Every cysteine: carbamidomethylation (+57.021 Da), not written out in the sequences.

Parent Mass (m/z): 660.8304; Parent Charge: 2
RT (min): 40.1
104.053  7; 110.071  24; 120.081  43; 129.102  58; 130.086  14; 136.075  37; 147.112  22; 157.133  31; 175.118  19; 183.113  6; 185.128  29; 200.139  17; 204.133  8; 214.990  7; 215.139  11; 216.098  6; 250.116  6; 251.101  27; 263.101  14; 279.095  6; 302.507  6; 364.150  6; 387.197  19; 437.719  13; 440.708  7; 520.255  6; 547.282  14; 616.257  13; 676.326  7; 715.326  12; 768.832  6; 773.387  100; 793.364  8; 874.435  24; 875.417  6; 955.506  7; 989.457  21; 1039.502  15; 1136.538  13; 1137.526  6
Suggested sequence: LAFDTPGSQTQR - 99%
PTMs: none; Monoisotopic mass: 1319.6470 Da; Error: -0.6 ppm; Share of listed intensity explained: 49%; Cleavages seen: 6 of 11; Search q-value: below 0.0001; Measured neutral mass: 1319.646 Da; Residues whose order the peaks leave open: L1-A2, G7-Q11
Ion assignments:
104.053  7 (?); 110.071  24 (?); 120.081  43 (imm. F); 129.102  58 (?); 130.086  14 (?); 136.075  37 (?); 147.112  22 (?); 157.133  31 (a(2)); 175.118  19 (y(1)); 183.113  6 (?); 185.128  29 (b(2)); 200.139  17 (?); 204.133  8 (?); 214.990  7 (?); 215.139  11 (?); 216.098  6 (internal SQ); 250.116  6 (?); 251.101  27 (?); 263.101  14 (internal FD); 279.095  6 (?); 302.507  6 (?); 364.150  6 (internal FDT); 387.197  19 (y(7)²⁺); 437.719  13 (y(8)²⁺); 440.708  7 (?); 520.255  6 (?); 547.282  14 (?); 616.257  13 (?); 676.326  7 (y(6)); 715.326  12 (?); 768.832  6 (?); 773.387  100 (y(7)); 793.364  8 (?); 874.435  24 (y(8)); 875.417  6 (?); 955.506  7 (?); 989.457  21 (y(9)); 1039.502  15 (?); 1136.538  13 (y(10)); 1137.526  6 (?)

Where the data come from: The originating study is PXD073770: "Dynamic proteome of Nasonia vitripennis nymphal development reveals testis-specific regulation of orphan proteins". Organism of origin: Nasonia vitripennis. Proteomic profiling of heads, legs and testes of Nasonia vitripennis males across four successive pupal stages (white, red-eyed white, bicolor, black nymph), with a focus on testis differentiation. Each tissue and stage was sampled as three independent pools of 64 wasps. Digest: trypsin. Measurements were performed with Q Exactive HF as the instrument.